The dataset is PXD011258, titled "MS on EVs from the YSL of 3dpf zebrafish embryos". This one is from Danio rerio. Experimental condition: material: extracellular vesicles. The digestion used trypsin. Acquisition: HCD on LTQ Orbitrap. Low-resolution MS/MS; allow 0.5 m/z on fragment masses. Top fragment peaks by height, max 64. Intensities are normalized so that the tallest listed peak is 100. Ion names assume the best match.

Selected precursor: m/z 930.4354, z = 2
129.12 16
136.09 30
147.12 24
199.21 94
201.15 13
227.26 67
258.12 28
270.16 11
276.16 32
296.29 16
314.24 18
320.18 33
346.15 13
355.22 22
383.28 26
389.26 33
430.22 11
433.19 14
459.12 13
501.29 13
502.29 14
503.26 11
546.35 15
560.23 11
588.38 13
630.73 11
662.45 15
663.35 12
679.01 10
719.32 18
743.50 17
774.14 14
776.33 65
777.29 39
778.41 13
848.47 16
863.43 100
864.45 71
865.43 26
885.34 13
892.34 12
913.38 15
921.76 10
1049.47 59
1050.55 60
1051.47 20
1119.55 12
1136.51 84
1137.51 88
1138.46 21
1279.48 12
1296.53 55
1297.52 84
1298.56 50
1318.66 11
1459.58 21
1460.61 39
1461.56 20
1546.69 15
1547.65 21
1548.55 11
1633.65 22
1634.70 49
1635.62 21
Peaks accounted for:
129.12 y1-H2O
136.09 immonium Y
147.12 y1
199.21 a2
227.26 b2
258.12 y2-H2O
276.16 y2
296.29 b3-H2O
314.24 b3
383.28 b4-H2O
389.26 y3
502.29 y4
546.35 b5-H2O
662.45 y5
719.32 y6
774.14 y13++
776.33 y7
777.29 y7 M+1
863.43 y8
864.45 y8 M+1
921.76 precursor-H2O++
1049.47 y9
1119.55 y10-NH3
1136.51 y10
1279.48 y11-NH3
1296.53 y11
1459.58 y12
1546.69 y13
1633.65 y14
Top hit: LLSSYC(cam)SWSGGC(cam)LIEK, confident
Modifications: carbamidomethylation on C6 and carbamidomethylation on C12
Molecular formula: C81H126N20O26S2
Calculated monoisotopic mass: 1858.8594 Da
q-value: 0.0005
Species: Danio rerio